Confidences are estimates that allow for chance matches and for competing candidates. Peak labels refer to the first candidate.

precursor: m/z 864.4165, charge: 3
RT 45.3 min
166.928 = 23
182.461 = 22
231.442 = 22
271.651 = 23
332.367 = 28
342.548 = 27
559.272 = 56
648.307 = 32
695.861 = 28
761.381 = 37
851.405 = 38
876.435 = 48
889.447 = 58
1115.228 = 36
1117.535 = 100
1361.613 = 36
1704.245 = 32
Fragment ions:
y10^2+	559.272
y5	648.307
y6	761.381
y15-NH3^2+	851.405
y8	889.447
y10	1117.535
y12	1361.613
Candidate: AFVTEPDILLMDEPMGALDEQTR
Confidence: low

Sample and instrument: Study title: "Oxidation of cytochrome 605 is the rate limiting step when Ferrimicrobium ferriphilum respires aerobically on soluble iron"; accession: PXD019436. The sample was taken from Ferrimicrobium acidiphilum DSM 19497. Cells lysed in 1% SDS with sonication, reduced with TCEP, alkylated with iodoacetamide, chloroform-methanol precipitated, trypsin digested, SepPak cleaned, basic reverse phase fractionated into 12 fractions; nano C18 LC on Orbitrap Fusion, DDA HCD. Sample conditions: strain: DSM 19497; material: cells. Enzymatic digestion was performed using trypsin. These are HCD spectra acquired on Orbitrap Fusion.